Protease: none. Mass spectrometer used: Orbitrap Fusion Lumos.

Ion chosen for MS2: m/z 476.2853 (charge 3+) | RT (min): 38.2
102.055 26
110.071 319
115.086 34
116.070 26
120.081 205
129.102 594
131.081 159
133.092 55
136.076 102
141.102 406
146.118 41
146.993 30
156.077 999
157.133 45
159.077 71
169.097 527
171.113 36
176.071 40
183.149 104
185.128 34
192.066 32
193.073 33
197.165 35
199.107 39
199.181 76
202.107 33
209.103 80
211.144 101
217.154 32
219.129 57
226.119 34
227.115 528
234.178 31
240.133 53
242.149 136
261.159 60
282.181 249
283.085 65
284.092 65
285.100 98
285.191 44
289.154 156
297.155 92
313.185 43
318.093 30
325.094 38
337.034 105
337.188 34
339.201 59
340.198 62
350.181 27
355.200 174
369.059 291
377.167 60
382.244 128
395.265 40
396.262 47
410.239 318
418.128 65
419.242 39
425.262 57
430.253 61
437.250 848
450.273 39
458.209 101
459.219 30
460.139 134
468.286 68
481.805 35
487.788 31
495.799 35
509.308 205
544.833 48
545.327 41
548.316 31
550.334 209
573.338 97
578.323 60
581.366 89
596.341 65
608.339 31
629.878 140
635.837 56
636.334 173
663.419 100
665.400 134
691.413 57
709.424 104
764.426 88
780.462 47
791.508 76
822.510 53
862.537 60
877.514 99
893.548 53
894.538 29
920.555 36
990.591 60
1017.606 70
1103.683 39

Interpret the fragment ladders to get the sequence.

The precursor at m/z 476.2853, charge 3+, has a neutral mass of 1425.834 Da.

y-ion series, C-terminus onward, starting at 19.018 (water plus a proton):
y1 156.077: +137.059 = H
y2 227.115: +71.038 = A
y3 340.198: +113.083 = L/I
y4 437.250: +97.052 = P
y5 550.334: +113.084 = L/I
y6 663.419: +113.085 = L/I
y7 791.508: +128.089 = K
y8 920.555: +129.047 = E
y9 1017.606: +97.051 = P
Remainder from the last y ion to MH+: 409.24 = an open gap

b series | from N-terminus | start H+ (1.007):
b2 169.097: +168.090 = a gap that may be A + P (this step gives no order)
b3 282.181: +113.084 = L/I
b4 339.201: +57.020 = G
b5 410.239: +71.038 = A
b7 636.334: +226.095 = a gap that may be E + P (this step gives no order)
b8 764.426: +128.092 = K
b9 877.514: +113.088 = L/I
b10 990.591: +113.077 = L/I

These singly charged ions give only part of the sequence: (168.090 Da)LGAPEKLLPLAH. L = Leu or Ile.

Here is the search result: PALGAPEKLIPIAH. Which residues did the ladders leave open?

168.090: PA, 168.090 by calculation
The peptide's calculated mass is 1425.834 Da.

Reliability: firm
Annotated peaks: y1 = 156.077 | y4 = 437.250 | y2 = 227.115 | b2 = 169.097 | a2 = 141.102 | H immonium = 110.071 | b5 = 410.239 | b3 = 282.181 | y5 = 550.334 | y9(2+) = 509.308 | int(PEK) = 355.200 | b7 = 636.334 | y12(2+) = 629.878 | int(ALG) = 242.149 | y13(2+) = 665.400 | a5 = 382.244 | int(IP-CO) = 183.149 | int(IP) = 211.144 | y6 = 663.419 | b9 = 877.514 | y11(2+) = 573.338 | int(PEKLI) = 581.366 | b8 = 764.426 | y2-H2O = 209.103 | y7 = 791.508 | y9 = 1017.606 | y3 = 340.198 | b9-H2O(2+) = 430.253 | b10 = 990.591 | b4 = 339.201 | y4(2+) = 219.129 | y10(2+) = 544.833 | y7(2+) = 396.262 | int(AL-CO) = 157.133 | int(ALGA) = 313.185 | int(IPIA) = 395.265 | y4-H2O = 419.242 | y8 = 920.555 | int(LG) = 171.113 | b10(2+) = 495.799 | int(GAP) = 226.119 | int(PEK-H2O) = 337.188 | int(AL) = 185.128 | a7 = 608.339 | E immonium = 102.055